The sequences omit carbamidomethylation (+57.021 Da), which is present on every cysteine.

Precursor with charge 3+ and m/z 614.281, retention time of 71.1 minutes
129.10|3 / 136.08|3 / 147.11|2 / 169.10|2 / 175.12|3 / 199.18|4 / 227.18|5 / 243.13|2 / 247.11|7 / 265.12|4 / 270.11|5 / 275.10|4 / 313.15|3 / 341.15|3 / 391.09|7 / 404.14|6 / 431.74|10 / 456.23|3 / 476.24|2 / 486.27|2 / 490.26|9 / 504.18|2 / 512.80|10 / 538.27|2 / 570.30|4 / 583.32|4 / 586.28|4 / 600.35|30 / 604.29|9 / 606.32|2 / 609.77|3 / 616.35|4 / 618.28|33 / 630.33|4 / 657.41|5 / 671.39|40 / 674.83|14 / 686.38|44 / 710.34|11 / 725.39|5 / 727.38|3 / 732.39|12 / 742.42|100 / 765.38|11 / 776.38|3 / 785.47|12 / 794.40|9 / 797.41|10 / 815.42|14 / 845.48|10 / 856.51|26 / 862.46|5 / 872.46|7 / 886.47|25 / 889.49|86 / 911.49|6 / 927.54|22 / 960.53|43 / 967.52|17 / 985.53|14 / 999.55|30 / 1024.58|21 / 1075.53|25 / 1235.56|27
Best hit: EYEAICDDIKQEAEK [0.99]
Molecular formula: C77H121N19O31S
Intensity explained: 20%
Precursor neutral mass: 1839.821 Da
Ions assigned:
129.10|3 <y1-H2O> / 136.08|3 <immonium Y> / 147.11|2 <y1> / 169.10|2 <n/a> / 175.12|3 <n/a> / 199.18|4 <n/a> / 227.18|5 <n/a> / 243.13|2 <n/a> / 247.11|7 <n/a> / 265.12|4 <a2> / 270.11|5 <n/a> / 275.10|4 <b2-H2O> / 313.15|3 <n/a> / 341.15|3 <n/a> / 391.09|7 <n/a> / 404.14|6 <b3-H2O> / 431.74|10 <n/a> / 456.23|3 <n/a> / 476.24|2 <y4> / 486.27|2 <n/a> / 490.26|9 <n/a> / 504.18|2 <n/a> / 512.80|10 <n/a> / 538.27|2 <y9^2> / 570.30|4 <n/a> / 583.32|4 <n/a> / 586.28|4 <y5-H2O> / 600.35|30 <n/a> / 604.29|9 <y5> / 606.32|2 <n/a> / 609.77|3 <y10-NH3^2> / 616.35|4 <n/a> / 618.28|33 <y10^2> / 630.33|4 <n/a> / 657.41|5 <n/a> / 671.39|40 <n/a> / 674.83|14 <y11^2> / 686.38|44 <n/a> / 710.34|11 <y12^2> / 725.39|5 <n/a> / 727.38|3 <n/a> / 732.39|12 <y6> / 742.42|100 <n/a> / 765.38|11 <n/a> / 776.38|3 <n/a> / 785.47|12 <n/a> / 794.40|9 <n/a> / 797.41|10 <n/a> / 815.42|14 <n/a> / 845.48|10 <y7> / 856.51|26 <n/a> / 862.46|5 <n/a> / 872.46|7 <n/a> / 886.47|25 <n/a> / 889.49|86 <n/a> / 911.49|6 <n/a> / 927.54|22 <n/a> / 960.53|43 <n/a> / 967.52|17 <n/a> / 985.53|14 <n/a> / 999.55|30 <n/a> / 1024.58|21 <n/a> / 1075.53|25 <y9> / 1235.56|27 <y10>
Probably mixed in: LSPAAQQLLQR, charge 2, m/z 612.86; its peaks: y1 175.12, y5 657.41, y7 856.51, y8 927.54, y9 1024.58

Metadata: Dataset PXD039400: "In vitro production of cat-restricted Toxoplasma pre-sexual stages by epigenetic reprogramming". Species listed for the study: Homo sapiens and Toxoplasma gondii RH. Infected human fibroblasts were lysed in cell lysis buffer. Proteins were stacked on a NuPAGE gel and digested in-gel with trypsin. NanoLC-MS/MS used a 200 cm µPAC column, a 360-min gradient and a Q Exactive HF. Protein cleavage by trypsin. Acquisition was done on Q Exactive HF.